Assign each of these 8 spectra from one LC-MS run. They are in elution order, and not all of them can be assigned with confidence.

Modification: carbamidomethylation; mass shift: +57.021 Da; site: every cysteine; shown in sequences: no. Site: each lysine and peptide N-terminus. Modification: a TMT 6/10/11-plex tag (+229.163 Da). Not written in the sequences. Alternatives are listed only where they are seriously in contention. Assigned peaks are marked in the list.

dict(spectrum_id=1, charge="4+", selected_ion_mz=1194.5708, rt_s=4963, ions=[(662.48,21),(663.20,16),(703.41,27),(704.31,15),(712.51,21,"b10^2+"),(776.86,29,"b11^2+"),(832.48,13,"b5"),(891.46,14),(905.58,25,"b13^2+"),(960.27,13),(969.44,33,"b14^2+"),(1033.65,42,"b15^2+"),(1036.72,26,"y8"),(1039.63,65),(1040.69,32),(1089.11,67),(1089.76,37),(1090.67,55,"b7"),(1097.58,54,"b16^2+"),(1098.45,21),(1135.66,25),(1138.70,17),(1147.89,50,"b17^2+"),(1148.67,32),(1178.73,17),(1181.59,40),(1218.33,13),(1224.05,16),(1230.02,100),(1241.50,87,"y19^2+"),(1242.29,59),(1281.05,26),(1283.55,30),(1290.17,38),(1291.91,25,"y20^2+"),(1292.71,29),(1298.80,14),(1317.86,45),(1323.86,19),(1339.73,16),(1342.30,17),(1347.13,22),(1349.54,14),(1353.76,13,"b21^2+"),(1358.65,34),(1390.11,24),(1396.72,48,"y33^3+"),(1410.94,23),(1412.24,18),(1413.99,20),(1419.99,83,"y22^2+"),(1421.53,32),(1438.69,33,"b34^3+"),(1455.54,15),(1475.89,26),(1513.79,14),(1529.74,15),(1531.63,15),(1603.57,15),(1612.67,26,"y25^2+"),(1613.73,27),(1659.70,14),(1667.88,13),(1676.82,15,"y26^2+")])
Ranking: {"MQ(deam)VDQEEPHVEEQQQQTPAENKAESEEMETSQAGSK": "40%", "MQVDQ(deam)EEPHVEEQQQQTPAENKAESEEMETSQAGSK": "35%"}
These differ only in where the modification sits.

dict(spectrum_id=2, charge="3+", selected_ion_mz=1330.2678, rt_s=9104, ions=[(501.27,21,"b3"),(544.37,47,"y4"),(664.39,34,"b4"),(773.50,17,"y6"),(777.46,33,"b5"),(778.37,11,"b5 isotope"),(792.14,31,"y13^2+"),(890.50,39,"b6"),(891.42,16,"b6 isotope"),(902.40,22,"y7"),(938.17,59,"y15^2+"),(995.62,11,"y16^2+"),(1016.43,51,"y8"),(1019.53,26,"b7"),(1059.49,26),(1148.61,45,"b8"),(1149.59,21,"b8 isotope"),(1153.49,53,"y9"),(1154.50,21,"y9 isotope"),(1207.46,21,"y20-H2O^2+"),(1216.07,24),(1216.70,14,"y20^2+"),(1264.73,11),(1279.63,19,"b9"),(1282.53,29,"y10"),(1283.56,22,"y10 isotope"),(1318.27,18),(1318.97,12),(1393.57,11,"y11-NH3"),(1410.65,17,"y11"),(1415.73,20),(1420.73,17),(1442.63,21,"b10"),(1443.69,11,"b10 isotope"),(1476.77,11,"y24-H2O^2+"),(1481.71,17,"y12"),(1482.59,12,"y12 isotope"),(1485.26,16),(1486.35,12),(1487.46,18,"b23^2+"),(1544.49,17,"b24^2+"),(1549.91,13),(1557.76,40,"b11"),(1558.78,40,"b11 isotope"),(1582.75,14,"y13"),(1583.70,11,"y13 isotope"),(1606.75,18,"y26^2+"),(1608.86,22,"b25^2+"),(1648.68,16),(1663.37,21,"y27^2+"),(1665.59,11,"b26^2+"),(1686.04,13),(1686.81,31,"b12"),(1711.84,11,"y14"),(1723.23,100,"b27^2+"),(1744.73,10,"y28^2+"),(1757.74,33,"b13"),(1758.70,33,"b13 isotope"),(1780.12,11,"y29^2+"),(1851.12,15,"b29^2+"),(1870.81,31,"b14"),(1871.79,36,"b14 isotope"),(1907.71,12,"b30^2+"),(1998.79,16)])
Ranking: {"AEAYLIEEMYDEAIQ(deam)DYETAQEHNENDQQIR": "70%", "AEAYLIEEMYDEAIQDYETAQEHNENDQQIR with an M+1 precursor": "10%"}
Deamidation and a 13C precursor both add about 1 Da.

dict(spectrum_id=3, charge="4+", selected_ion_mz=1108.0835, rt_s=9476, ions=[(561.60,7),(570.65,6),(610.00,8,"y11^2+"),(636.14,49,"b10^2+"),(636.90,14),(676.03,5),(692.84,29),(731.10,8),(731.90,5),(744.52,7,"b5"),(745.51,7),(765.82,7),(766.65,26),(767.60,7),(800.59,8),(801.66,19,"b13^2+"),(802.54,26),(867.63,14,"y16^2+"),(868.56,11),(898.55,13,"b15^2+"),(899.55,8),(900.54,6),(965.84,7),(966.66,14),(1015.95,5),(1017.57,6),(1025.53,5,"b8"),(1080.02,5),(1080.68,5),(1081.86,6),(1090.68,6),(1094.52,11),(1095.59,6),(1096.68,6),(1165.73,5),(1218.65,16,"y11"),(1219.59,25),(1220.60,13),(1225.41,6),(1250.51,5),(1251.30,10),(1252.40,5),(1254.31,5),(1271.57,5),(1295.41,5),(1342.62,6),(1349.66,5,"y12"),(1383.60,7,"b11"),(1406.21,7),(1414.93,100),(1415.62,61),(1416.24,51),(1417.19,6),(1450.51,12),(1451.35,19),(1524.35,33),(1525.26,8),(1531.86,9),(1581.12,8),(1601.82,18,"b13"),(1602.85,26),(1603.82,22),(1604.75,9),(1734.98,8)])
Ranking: {"TALQTPALNMLFAPPGALYAEVPVPSSLMPDTDQGFLLGR with an M+1 precursor": "75%", "TALQTPALN(deam)MLFAPPGALYAEVPVPSSLMPDTDQGFLLGR": "10%"}
Organism: Homo sapiens

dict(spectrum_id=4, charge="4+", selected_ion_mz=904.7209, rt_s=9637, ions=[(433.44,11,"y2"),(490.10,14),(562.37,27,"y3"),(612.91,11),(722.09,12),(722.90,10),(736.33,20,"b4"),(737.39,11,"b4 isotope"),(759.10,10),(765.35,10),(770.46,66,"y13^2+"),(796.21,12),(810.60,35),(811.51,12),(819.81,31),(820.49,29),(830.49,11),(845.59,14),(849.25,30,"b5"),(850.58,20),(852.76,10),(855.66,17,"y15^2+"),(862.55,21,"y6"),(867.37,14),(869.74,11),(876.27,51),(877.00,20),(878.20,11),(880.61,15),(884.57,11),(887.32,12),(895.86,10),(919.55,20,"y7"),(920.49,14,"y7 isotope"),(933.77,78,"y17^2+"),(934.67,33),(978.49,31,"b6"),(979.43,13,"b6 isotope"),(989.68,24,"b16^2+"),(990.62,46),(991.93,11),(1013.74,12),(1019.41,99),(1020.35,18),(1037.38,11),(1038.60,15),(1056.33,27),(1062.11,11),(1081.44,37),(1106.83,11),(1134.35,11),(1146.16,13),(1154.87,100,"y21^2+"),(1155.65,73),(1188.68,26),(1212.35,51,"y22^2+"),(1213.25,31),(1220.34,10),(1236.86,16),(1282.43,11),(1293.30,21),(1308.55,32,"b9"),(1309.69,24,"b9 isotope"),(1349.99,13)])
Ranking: {"VFEMIESQDPTMIGVAVDTVGILGSNVEGK plus a sodium ion in place of a proton (+21.982 Da), site not determined": "90%"}
Organism: Homo sapiens

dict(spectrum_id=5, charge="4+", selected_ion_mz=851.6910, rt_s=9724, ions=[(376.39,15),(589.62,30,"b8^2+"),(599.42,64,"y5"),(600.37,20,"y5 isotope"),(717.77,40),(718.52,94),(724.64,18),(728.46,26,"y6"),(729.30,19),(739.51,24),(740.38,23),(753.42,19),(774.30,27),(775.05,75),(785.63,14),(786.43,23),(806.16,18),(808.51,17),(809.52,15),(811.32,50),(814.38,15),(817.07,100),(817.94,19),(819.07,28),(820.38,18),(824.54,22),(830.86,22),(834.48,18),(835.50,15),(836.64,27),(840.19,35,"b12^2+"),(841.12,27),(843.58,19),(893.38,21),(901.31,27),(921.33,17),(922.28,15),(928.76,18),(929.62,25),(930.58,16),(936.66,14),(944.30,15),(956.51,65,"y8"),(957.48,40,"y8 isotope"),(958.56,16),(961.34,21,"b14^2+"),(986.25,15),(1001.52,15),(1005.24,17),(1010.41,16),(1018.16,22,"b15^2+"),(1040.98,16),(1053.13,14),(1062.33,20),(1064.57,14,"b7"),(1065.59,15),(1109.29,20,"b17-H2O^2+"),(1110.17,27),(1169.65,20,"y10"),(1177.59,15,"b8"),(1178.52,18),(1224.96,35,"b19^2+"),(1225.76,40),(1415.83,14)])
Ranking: {"AEELFNMLQEIMQNNSINVVEEPVVER": "90%"}
PTMs: only the fixed ones
Chemical formula: C144[13C]4H240N37[15N]O49S2
Calculated mass: 3402.7002 Da
Precursor mass error: +10.2 ppm
Matched intensity: 26%
Cleavages seen: 9 of 26
Organism: Homo sapiens
Residues whose order the peaks leave open: A1-M7, Q9-M12, Q13-N14, S16-I17, N18-V19, V20-E21, P23-R27

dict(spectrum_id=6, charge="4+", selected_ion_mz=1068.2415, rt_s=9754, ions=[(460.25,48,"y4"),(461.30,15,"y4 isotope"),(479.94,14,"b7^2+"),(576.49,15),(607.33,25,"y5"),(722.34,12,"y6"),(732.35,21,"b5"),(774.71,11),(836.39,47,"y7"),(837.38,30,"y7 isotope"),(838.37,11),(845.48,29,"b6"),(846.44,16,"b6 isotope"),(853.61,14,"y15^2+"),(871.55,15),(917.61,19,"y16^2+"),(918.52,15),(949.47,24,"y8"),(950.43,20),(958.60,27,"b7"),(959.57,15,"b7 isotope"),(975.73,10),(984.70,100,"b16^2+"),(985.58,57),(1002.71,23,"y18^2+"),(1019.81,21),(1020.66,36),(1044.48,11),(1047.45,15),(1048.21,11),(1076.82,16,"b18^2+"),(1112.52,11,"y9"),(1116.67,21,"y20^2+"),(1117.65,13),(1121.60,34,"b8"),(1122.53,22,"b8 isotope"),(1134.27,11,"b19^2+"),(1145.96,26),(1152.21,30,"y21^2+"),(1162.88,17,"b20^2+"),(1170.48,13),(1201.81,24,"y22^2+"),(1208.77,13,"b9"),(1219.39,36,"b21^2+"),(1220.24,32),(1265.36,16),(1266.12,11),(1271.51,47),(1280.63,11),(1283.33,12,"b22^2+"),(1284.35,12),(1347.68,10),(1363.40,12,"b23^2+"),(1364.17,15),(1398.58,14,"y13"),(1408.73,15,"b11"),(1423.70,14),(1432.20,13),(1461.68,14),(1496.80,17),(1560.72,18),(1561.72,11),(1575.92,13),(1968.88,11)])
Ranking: {"DCAGVILYSAECATQVALDGIQCFGGN(deam)GYINDFPMGR": "70%", "DCAGVILYSAECATQVALDGIQCFGGNGYIN(deam)DFPMGR": "5%"}
These differ only in where the modification sits.

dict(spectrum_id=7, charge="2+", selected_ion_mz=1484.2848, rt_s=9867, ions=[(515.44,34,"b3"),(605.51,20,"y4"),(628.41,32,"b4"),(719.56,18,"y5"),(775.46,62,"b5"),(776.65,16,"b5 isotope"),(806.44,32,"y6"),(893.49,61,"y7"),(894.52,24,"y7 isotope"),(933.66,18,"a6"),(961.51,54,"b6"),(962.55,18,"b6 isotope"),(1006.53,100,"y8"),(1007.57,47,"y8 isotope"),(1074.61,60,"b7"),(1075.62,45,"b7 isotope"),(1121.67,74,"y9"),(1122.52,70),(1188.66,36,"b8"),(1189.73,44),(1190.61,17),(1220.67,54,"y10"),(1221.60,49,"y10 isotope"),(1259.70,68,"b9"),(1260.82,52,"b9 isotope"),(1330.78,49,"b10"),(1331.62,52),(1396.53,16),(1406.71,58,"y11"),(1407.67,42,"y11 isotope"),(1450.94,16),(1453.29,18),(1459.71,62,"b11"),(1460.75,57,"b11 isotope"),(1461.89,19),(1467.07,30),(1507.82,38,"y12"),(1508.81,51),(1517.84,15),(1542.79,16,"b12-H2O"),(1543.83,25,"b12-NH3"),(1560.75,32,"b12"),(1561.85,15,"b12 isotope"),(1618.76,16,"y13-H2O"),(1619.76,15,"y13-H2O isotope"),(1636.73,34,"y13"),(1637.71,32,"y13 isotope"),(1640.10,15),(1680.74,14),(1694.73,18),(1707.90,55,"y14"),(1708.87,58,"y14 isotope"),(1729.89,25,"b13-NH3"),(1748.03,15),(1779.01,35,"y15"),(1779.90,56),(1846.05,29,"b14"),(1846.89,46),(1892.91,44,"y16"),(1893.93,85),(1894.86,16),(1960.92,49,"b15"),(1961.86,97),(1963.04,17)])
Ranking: {"DLGIFWLNAAETWVDISSNTAGK with an M+1 precursor": "98%"}
PTMs: only the fixed ones
Chemical formula: C130[13C]8H210N30[15N]2O40
Calculated mass: 2965.5591 Da
Matched intensity: 71%
Cleavages seen: 17 of 22
Organism: Homo sapiens
Residues whose order the peaks leave open: D1-G3, T20-K23

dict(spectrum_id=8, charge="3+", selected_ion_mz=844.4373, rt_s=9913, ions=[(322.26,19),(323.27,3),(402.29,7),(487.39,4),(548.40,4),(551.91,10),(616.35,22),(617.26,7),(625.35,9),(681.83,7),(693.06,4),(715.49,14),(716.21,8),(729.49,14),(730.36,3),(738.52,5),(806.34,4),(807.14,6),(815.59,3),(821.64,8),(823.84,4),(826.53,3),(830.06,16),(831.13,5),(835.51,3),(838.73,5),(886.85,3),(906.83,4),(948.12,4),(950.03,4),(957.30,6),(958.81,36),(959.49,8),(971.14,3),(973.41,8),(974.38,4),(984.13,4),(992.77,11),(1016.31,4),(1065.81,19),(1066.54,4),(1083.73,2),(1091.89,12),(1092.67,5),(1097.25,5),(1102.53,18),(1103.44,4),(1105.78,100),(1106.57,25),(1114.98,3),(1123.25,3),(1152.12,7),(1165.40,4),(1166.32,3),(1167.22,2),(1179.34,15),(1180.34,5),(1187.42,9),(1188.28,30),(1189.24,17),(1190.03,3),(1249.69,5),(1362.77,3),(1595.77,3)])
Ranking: unassigned

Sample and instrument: The sample comes from Homo sapiens. enzyme=trypsin. Fragmentation by CID; spectra measured on Orbitrap Fusion Lumos. Fragment m/z values are accurate only to about 0.5.